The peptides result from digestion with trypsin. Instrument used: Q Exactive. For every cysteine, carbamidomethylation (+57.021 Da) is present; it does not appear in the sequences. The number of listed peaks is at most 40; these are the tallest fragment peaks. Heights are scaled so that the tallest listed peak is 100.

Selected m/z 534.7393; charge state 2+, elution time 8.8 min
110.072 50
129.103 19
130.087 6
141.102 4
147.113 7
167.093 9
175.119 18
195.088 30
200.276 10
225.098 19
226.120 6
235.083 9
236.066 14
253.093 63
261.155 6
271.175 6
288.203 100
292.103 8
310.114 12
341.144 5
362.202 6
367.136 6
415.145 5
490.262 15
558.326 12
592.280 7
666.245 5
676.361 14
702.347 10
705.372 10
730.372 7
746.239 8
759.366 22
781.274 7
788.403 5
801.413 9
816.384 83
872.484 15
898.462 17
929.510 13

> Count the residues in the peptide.
It has 10 residues.

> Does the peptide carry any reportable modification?
None to report.

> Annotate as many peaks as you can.
y1 = 175.119 | y2 = 288.203 | y4 = 490.262 | y6 = 702.347 | y7 = 759.366 | y8 = 816.384 | b2 = 253.093 | b3 = 310.114 | b4 = 367.136 | b7 = 666.245 | b8 = 781.274 | y2-NH3 = 271.175 | b2-H2O = 235.083 | b3-H2O = 292.103 | a2 = 225.098 | int. PDSD = 415.145 | immonium H = 110.072

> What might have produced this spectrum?
DHGGPDSDIR
Estimated confidence: 0.99
Likely co-fragmented peptide: HGPVGSGITNK (2+, m/z 533.79): y1 = 147.113 | b2 = 195.088 | y2 = 261.155 | y3 = 362.202 | b7 = 592.280 | y7 = 676.361 | b8 = 705.372 | y9 = 872.484 | y10 = 929.510